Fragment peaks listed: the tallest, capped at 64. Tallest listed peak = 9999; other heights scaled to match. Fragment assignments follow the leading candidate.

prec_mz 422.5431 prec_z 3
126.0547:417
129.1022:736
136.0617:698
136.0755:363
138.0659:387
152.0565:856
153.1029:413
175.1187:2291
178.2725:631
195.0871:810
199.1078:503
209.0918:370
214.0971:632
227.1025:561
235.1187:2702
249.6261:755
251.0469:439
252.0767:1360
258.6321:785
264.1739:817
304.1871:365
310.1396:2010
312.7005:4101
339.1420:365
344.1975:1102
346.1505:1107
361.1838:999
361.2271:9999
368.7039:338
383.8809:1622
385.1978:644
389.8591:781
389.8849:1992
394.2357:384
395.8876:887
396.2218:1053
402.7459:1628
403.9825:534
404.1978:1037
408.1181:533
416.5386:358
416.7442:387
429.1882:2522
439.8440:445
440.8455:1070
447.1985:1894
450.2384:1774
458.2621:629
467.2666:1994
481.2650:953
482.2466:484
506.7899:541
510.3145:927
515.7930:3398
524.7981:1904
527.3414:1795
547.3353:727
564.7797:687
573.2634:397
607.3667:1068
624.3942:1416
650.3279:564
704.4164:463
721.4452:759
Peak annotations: 175.1187 (y1), 199.1078 (internal PE-CO), 209.0918 (internal PE-H2O), 227.1025 (internal PE), 235.1187 (b2), 264.1739 (y4^2+), 304.1871 (y5-NH3^2+), 312.7005 (y5^2+), 346.1505 (b3-H2O), 361.2271 (y6^2+), 389.8849 (prec-H3PO4^3+), 402.7459 (y7-H3PO4^2+), 408.1181 (internal PET[Phospho]), 416.5386 (prec-H2O^3+), 447.1985 (b4-H3PO4), 467.2666 (y8-H3PO4^2+), 510.3145 (y4-NH3), 515.7930 (y9-H3PO4^2+), 527.3414 (y4), 547.3353 (internal PPPVR), 564.7797 (y9^2+), 607.3667 (y5-NH3), 624.3942 (y5), 704.4164 (y6-NH3), 721.4452 (y6)
Rank 1: HPET[Phospho]PPPVRR (99%)
Modified residues: phosphorylation on T4 | Mass error: -0.2 ppm | Precursor neutral mass: 1264.607 Da | Order taken from the database: E3-T4, P7-R9

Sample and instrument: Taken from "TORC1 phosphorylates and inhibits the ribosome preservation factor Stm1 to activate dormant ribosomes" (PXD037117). The study's record names Saccharomyces cerevisiae and Homo sapiens. Sample conditions: extract: phosphopeptides (Fe(III)-IMAC enrichment). Run on Orbitrap Fusion Lumos.